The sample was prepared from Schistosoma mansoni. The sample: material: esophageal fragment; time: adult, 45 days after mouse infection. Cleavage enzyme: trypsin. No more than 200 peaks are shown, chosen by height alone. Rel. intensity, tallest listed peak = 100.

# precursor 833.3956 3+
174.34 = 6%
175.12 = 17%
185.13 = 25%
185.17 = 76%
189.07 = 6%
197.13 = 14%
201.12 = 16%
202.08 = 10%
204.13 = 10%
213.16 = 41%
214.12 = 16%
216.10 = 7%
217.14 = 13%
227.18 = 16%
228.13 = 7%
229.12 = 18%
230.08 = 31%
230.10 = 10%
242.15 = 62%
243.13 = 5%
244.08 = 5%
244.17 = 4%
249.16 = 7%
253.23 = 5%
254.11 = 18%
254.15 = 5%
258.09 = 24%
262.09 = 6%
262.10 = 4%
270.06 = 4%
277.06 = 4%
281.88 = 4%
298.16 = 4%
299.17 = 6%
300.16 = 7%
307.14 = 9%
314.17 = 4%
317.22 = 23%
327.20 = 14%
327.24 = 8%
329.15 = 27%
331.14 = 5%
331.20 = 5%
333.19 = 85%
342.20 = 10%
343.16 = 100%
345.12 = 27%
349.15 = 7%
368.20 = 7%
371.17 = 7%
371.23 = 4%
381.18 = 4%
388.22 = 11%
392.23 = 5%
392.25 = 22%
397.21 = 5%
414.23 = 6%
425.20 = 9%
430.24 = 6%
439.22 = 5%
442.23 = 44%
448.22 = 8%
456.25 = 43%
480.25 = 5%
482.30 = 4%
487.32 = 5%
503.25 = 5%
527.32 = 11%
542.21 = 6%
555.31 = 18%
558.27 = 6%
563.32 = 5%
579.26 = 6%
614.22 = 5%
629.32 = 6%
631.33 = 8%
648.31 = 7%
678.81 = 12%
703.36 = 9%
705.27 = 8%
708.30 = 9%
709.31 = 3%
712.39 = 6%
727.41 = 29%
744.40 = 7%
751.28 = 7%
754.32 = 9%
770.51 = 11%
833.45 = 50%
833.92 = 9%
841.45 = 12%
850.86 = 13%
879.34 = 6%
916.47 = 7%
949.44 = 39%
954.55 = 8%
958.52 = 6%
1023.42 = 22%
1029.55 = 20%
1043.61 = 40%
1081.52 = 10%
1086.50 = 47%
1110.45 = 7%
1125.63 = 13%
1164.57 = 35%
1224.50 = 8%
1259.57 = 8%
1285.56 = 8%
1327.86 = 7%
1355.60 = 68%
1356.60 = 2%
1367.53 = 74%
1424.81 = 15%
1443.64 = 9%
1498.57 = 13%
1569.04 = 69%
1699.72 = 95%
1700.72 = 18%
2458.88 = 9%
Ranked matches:
* IVNDLLMPC(+57.02)SPGDHGAIEMDWK	probable, 90%
Monoisotopic mass: 2497.1440 Da
Precursor error: +8.4 ppm
Explained intensity: 45%
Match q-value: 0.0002
Taxon: Schistosoma mansoni
Measured neutral mass: 2497.165 Da
Assigned peaks: 185.17 -> a2 | 213.16 -> b2 | 216.10 -> y3-NH3^2 | 242.15 -> internal-GAI | 314.17 -> internal-AIE | 327.20 -> b3 | 329.15 -> internal-VND | 333.19 -> y2 | 342.20 -> internal-DLL | 343.16 -> internal-NDL | 345.12 -> internal-PC(+57.02)S | 414.23 -> a4 | 425.20 -> b4-NH3 | 442.23 -> b4 | 448.22 -> y3 | 456.25 -> internal-NDLL | 527.32 -> a5 | 555.31 -> b5 | 579.26 -> y4 | 614.22 -> internal-PC(+57.02)SPGD | 708.30 -> y5 | 709.31 -> y5 M+1 | 949.44 -> y8 | 1086.50 -> y9 | 1355.60 -> y12 | 1356.60 -> y12 M+1 | 1699.72 -> y15 | 1700.72 -> y15 M+1